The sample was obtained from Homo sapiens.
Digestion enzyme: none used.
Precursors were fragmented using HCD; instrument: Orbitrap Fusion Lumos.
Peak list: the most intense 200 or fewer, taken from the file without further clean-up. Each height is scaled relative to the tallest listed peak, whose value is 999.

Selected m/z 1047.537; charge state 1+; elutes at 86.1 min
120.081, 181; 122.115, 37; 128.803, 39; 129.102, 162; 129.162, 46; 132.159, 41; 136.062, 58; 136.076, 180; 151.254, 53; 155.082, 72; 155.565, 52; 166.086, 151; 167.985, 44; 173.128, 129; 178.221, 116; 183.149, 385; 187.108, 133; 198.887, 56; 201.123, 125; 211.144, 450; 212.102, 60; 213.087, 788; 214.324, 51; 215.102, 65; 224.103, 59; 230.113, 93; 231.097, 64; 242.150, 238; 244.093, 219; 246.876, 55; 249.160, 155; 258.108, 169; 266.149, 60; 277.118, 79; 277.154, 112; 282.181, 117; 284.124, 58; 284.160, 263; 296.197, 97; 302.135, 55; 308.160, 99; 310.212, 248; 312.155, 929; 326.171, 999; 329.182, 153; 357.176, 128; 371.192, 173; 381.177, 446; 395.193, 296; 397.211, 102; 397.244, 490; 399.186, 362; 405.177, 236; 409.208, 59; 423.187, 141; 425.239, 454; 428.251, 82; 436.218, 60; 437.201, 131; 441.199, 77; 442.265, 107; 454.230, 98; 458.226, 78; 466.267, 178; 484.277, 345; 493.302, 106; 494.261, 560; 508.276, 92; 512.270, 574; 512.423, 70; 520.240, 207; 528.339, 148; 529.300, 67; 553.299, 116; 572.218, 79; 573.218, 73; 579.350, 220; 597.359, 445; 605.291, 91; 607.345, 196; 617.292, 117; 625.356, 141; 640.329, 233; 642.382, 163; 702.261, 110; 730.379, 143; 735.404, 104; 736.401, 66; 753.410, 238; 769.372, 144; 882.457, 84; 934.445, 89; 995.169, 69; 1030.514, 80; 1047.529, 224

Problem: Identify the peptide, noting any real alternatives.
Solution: LPDVSLQEF
Match probability: 99%

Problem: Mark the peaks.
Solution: 166.09 [y1 +F]; 423.19 [y3 +QE]; 934.45 [y8]; 211.14 [b2 +LP]; 326.17 [b3 +D]; 425.24 [b4 +V]; 512.27 [b5 +S]; 625.36 [b6 +L]; 753.41 [b7 +Q]; 882.46 [b8 +E]; 277.12 [y2-H2O]; 405.18 [y3-H2O]; 605.29 [y5-H2O]; 494.26 [b5-H2O]; 607.35 [b6-H2O]; 735.40 [b7-H2O]; 183.15 [a2]; 397.24 [a4]; 484.28 [a5]; 597.36 [a6]; 1030.51 [precursor-NH3]; 1047.53 [precursor]; 284.12 [int(DVS-H2O)]; 302.14 [int(DVS)]; 312.16 [int(PDV)]; 329.18 [int(SLQ)]; 371.19 [int(LQE)]; 399.19 [int(PDVS)]; 428.25 [int(VSLQ)]; 458.23 [int(SLQE)]; 640.33 [int(PDVSLQ)]; 120.08 [immonium F]; 736.40 [b7-H2O M+1]

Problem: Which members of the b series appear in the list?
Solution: b2, b3, b4, b5, b6, b7 and b8.

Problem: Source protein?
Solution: 26S proteasome non-ATPase regulatory subunit 7 (PSMD7, P51665), residues 237 to 245.

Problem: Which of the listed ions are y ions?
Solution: y1, y3 and y8.

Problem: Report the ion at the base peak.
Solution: Identity of m/z 326.171: b3 - the first 3 residues (LPD), charge 1+.